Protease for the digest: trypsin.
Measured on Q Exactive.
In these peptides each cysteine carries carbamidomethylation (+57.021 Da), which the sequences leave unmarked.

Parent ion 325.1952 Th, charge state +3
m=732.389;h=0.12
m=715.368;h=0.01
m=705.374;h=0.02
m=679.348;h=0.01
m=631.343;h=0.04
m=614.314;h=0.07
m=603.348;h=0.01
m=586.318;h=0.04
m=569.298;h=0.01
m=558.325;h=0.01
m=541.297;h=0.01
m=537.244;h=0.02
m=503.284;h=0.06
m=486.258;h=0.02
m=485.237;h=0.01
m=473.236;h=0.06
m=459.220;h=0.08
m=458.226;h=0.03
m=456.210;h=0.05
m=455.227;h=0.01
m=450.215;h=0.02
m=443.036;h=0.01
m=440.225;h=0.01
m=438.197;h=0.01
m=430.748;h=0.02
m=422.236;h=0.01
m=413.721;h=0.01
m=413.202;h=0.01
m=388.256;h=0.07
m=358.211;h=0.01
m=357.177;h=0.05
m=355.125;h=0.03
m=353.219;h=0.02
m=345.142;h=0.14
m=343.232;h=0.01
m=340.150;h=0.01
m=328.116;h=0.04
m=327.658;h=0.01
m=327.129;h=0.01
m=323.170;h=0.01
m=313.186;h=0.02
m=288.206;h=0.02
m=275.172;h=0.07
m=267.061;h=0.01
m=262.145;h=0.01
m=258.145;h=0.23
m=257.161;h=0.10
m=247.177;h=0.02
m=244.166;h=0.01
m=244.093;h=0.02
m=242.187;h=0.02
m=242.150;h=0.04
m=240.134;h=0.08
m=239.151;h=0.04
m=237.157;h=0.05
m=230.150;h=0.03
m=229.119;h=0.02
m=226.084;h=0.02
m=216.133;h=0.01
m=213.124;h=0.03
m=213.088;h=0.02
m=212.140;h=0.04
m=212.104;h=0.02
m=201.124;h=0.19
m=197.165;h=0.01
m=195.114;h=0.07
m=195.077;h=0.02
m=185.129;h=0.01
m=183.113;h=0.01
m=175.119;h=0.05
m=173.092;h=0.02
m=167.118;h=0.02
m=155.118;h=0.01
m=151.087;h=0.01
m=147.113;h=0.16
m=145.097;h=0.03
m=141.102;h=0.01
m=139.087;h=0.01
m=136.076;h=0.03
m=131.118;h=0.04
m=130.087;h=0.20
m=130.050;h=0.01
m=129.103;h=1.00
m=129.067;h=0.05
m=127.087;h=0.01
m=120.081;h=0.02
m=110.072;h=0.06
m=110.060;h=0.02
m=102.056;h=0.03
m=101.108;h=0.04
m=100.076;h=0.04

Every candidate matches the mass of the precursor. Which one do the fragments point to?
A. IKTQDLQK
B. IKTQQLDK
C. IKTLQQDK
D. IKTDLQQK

Candidate A. The number of matched b and y ions is 10 for A, 7 for B, 6 for C and 7 for D.

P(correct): 99%
Interpreted peaks:
m/z 129.103: y1-H2O+
m/z 258.145: y2-NH3+
m/z 130.087: y1-NH3+
m/z 147.113: y1+
m/z 345.142: int TQD
m/z 732.389: y6+
m/z 257.161: y2-H2O+
m/z 614.314: y5-NH3+
m/z 275.172: y2+
m/z 388.256: y3+
m/z 503.284: y4+
m/z 473.236: int KTQD
m/z 357.177: int QDL
m/z 631.343: y5+
m/z 101.108: immonium K
m/z 586.318: b5+
m/z 458.226: int TQDL
m/z 242.187: b2+
m/z 486.258: y4-NH3+
m/z 430.748: y7++
m/z 327.129: int TQD-H2O
m/z 358.211: int KTQ
m/z 715.368: y6-NH3+
m/z 569.298: b5-NH3+
m/z 485.237: int QDLQ
m/z 558.325: a5+
m/z 422.236: y7-NH3++
m/z 343.232: b3+